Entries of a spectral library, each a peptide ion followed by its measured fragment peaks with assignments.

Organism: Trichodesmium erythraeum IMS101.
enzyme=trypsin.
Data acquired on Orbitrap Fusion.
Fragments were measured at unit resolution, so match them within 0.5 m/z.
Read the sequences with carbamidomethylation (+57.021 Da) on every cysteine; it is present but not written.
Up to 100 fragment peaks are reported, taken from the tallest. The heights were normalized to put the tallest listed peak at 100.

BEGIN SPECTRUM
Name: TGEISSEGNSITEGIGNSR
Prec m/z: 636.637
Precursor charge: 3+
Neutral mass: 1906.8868
Ion m/z,Relative intensity,Ion
136.1,11,
159.0,11,b2
175.1,6,y1
203.0,13,
231.0,6,
233.1,5,
244.1,7,y2-H2O
245.0,6,
250.1,11,
251.1,30,
259.0,5,
262.0,5,y2
268.0,6,
274.2,7,
278.9,9,
282.9,9,
288.1,35,b3
289.1,5,
300.1,6,
327.1,6,
330.1,6,
355.0,6,
359.1,5,y3-NH3
373.1,5,
376.1,12,y3
383.1,5,b4-H2O
401.2,8,b4
403.1,5,
433.1,50,y4
434.1,11,y4 M+1
435.0,7,
437.6,6,
441.3,5,
450.7,6,
471.2,7,
473.1,7,
475.0,6,
476.1,6,
499.2,6,
505.9,5,
506.2,5,
508.1,6,
512.1,5,
513.5,5,
518.7,5,
532.2,11,
536.3,8,
537.4,7,
544.2,9,
546.2,17,y5
547.3,5,y5 M+1
550.0,7,
559.4,7,
560.7,6,
566.1,5,
581.7,6,
585.2,6,y6-H2O
587.2,8,
592.6,7,
593.2,11,
593.7,6,
600.0,5,
603.3,85,y6
603.9,11,
604.3,18,
608.4,18,
609.4,6,
619.2,25,
629.1,5,
668.2,5,
670.4,7,
687.0,7,
704.2,7,b7
714.3,5,y7-H2O
720.7,7,
722.3,15,
732.3,38,y7
733.3,15,
739.0,7,
745.3,6,
761.3,9,b8
766.3,23,
778.3,6,
789.3,7,
816.4,6,y8-NH3
833.3,100,y8
833.7,6,
834.3,32,
835.3,10,
837.3,5,
880.3,15,
945.3,5,
946.3,10,
962.4,10,b10
963.1,5,
978.3,6,
995.4,38,
996.4,6,
1060.4,9,
1168.4,5,
END SPECTRUM
Confidence: 99%

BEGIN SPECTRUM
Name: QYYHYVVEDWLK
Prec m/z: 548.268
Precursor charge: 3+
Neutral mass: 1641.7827
Ion m/z,Relative intensity,Ion
129.1,16,y1-H2O
130.1,29,
136.0,94,Imm-Y
137.0,7,
147.0,19,y1
159.0,57,Imm-W
160.0,7,
187.1,6,
201.0,5,
229.1,8,
235.1,9,
242.1,6,y2-H2O
245.1,6,
246.1,5,
247.1,37,
248.1,7,
260.1,32,y2
264.1,9,a2
272.1,10,
273.0,19,
273.6,22,
274.1,26,b2-H2O
275.1,11,
284.0,8,
287.6,14,
300.1,8,
301.0,33,
302.1,15,
344.0,23,
355.1,8,
355.6,5,
369.1,14,
369.6,6,
372.1,6,
385.1,6,
395.1,8,y6 2+
404.6,7,
405.1,14,
413.2,14,
414.1,5,
415.1,7,
418.6,15,b6-H2O 2+
419.2,11,
431.0,25,
432.1,7,
437.1,22,b3-H2O
446.2,39,y3
447.1,9,y3 M+1
464.2,24,
492.2,5,
500.1,5,
502.1,10,
503.1,5,
530.2,11,
535.2,19,
536.2,6,
544.2,10,y4-NH3
546.2,24,
561.2,21,y4
562.2,6,y4 M+1
574.1,54,b4-H2O
575.1,100,b4-NH3
576.1,36,b4-NH3 M+1
590.3,11,b9-H2O 2+
590.7,6,
592.2,7,b4
594.7,8,y9 2+
615.1,5,
627.8,5,
629.2,5,
672.3,14,y5-H2O
673.3,5,
690.3,60,y5
691.3,24,y5 M+1
709.2,6,
710.2,27,
711.2,13,
727.2,5,a5
737.2,18,b5-H2O
738.2,70,b5-NH3
739.2,28,b5-NH3 M+1
742.3,6,
743.2,7,
789.3,62,y6
790.3,27,y6 M+1
809.3,13,
810.3,6,
836.3,9,b6-H2O
837.2,45,
838.2,22,
854.3,5,b6
888.4,25,y7
889.4,12,y7 M+1
936.3,8,
937.3,7,
1051.4,16,y8
1052.5,10,y8 M+1
1179.5,7,b9-H2O
1180.4,19,
1181.4,7,
END SPECTRUM
Confidence: 99%

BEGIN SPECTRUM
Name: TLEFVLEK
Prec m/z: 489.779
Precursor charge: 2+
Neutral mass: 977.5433
Ion m/z,Relative intensity,Ion
129.2,7,
130.2,6,
136.0,11,
143.1,9,
147.0,15,y1
157.1,5,
169.0,3,
171.0,4,
173.2,3,
175.1,13,
185.0,3,
186.8,12,
187.1,100,a2
188.1,12,
199.1,9,
200.1,4,
213.0,4,
214.3,4,
215.1,19,b2
219.1,6,
240.1,5,
243.1,10,
247.1,5,
258.1,13,y2-H2O
260.1,4,
261.1,5,
275.0,5,
276.0,16,y2
277.1,28,
278.1,5,
288.0,5,
298.1,3,
300.9,3,
311.1,6,
316.1,4,a3
318.0,4,
330.0,4,
333.8,5,
340.2,4,
341.1,4,
348.1,3,
350.2,4,
353.2,7,
354.6,3,
355.0,3,
357.1,4,
358.0,11,
359.1,4,
360.2,5,
360.8,4,
372.2,5,y3-NH3
373.6,3,
376.1,24,
377.1,4,
389.2,28,y3
390.1,7,y3 M+1
400.2,4,
405.1,3,
407.1,5,
407.7,3,
411.0,4,
412.0,4,
412.6,6,
427.2,3,
429.2,4,
430.2,4,
439.1,4,
440.1,7,
442.8,3,
443.2,3,
443.9,4,
453.1,4,
461.2,3,
462.8,4,
466.2,3,
471.1,9,
472.2,6,
475.1,3,
512.1,3,
519.1,3,
550.1,8,
571.1,5,
575.7,3,
588.4,4,
590.2,5,b5
594.2,4,
623.2,3,
631.4,3,
632.2,5,
635.3,15,y5
636.4,6,y5 M+1
647.3,8,
734.2,3,
746.4,5,y6-H2O
747.2,4,
764.3,43,y6
765.3,8,y6 M+1
776.4,3,
810.4,3,
867.3,5,
END SPECTRUM
Confidence: 99%

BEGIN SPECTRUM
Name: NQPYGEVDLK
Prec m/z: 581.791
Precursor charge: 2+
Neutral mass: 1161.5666
Ion m/z,Relative intensity,Ion
129.1,7,
130.1,5,
131.7,5,
132.0,50,
133.1,3,
136.1,9,Imm-Y
147.1,13,y1
175.1,2,
181.0,8,
184.1,10,
187.1,3,
198.0,6,
201.1,2,
209.0,18,
215.1,5,a2
225.1,3,b2-H2O
226.1,39,b2-NH3
227.1,4,
233.1,22,
234.1,3,
242.2,3,
243.1,27,b2
244.0,3,
260.1,30,y2
261.0,11,
286.1,5,
306.3,2,
318.1,6,
340.2,3,b3
350.1,8,
375.2,15,y3
376.2,3,y3 M+1
383.2,2,
401.1,15,
415.1,3,
419.1,8,
429.0,4,
447.1,29,
448.1,6,
449.2,6,
460.7,11,y8 2+
461.1,6,
468.2,3,
474.2,15,y4
475.3,3,
486.2,3,b4-NH3
487.2,3,
500.1,3,
514.2,4,
515.1,3,
515.7,5,
516.1,6,
518.2,7,
519.1,3,
528.1,4,
544.2,2,
546.2,19,
547.2,3,
562.1,3,
564.1,12,
565.1,3,
574.2,2,
585.2,3,y5-H2O
603.3,4,y5
604.2,3,
615.2,7,
616.2,3,
643.2,6,
644.3,3,
654.2,5,
655.2,3,
660.3,42,y6
661.2,44,
661.6,3,
662.2,10,
672.3,2,
675.2,4,
676.2,2,
684.2,2,
746.3,10,
747.3,3,
771.3,3,b7-NH3
774.3,10,
775.3,4,
792.3,6,
805.3,4,y7-H2O
823.3,33,y7
824.3,11,y7 M+1
825.4,3,
833.3,2,
868.3,5,
869.3,2,
902.4,6,y8-H2O
903.4,3,
920.4,100,y8
920.8,8,
921.4,38,
921.8,3,
922.3,6,
1031.4,3,y9-NH3
END SPECTRUM
Confidence: 99%